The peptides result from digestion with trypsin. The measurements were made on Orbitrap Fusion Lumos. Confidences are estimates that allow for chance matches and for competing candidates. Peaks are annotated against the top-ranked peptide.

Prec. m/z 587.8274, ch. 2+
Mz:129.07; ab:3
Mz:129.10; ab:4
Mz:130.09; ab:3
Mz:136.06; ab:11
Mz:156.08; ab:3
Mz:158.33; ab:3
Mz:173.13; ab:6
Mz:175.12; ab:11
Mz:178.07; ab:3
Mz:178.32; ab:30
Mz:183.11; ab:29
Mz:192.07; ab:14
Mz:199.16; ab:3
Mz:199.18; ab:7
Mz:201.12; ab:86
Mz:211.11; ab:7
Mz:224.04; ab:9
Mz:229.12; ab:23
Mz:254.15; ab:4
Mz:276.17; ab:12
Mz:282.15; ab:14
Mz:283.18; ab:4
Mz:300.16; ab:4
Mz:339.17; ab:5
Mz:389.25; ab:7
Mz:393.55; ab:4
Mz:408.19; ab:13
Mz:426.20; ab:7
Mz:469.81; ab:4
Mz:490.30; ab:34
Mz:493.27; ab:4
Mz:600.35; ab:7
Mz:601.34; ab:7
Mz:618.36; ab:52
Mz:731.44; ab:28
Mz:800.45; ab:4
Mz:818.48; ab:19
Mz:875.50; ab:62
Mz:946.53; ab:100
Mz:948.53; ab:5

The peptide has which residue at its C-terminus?
Arginine, written R.

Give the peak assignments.
175.12 is y1; 276.17 is y2; 389.25 is y3; 490.30 is y4; 618.36 is y5; 731.44 is y6; 818.48 is y7; 875.50 is y8; 946.53 is y9; 229.12 is b2; 300.16 is b3; 600.35 is y5-H2O; 601.34 is y5-NH3; 211.11 is b2-H2O; 282.15 is b3-H2O; 339.17 is b4-H2O; 426.20 is b5-H2O; 201.12 is a2; 129.07 is internal-AG

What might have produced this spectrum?
1) EVAGSIQTLTR	99%

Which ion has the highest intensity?
The peak at m/z 946.53 is the ion y9, which here means the last 9 residues (AGSIQTLTR), charge 1+.

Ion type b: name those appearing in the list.
b2 and b3.

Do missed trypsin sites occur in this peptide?
There are none.

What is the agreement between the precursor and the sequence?
Referenced to the computed m/z of 587.8250, the error is +4.2 ppm.